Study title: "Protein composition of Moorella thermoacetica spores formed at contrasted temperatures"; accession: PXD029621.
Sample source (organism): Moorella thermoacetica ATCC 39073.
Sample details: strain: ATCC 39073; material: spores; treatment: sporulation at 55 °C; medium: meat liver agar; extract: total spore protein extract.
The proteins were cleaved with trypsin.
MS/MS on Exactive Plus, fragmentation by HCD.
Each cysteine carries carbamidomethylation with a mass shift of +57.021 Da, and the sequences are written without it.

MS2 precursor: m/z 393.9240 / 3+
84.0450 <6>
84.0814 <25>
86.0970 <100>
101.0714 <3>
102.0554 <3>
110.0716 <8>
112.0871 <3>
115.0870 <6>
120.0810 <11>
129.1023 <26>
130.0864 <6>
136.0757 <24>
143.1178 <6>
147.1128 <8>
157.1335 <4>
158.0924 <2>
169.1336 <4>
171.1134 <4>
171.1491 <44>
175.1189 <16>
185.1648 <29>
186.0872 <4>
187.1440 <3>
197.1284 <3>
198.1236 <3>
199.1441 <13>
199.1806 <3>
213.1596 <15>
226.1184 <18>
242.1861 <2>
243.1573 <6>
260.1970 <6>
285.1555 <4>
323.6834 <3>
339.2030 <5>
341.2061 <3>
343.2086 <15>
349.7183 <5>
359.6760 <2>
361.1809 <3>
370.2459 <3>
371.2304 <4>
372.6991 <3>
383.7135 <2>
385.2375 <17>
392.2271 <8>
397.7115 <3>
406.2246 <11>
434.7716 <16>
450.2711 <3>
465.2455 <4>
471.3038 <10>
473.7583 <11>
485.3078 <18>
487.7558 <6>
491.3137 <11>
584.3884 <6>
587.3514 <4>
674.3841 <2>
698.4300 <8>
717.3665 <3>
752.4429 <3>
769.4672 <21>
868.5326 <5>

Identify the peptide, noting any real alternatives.
VVIVANLKPAR
Estimated confidence: firm

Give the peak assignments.
84.0814 (imm(K-NH3)), 86.0970 (imm(L/I)), 112.0871 (imm(R-NH3)), 143.1178 (internal VA-CO), 158.0924 (y1-NH3), 171.1134 (internal VA), 171.1491 (a2), 175.1189 (y1), 185.1648 (internal VI-CO), 186.0872 (internal AN), 199.1441 (b2), 213.1596 (internal VI), 242.1861 (internal LK), 285.1555 (internal VAN), 341.2061 (y6-NH3 2+), 343.2086 (y3), 349.7183 (y6 2+), 385.2375 (y7 2+), 434.7716 (y8 2+), 471.3038 (y4), 491.3137 (y9 2+), 584.3884 (y5), 698.4300 (y6), 752.4429 (y7-NH3), 769.4672 (y7), 868.5326 (y8)

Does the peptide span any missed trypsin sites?
No missed sites.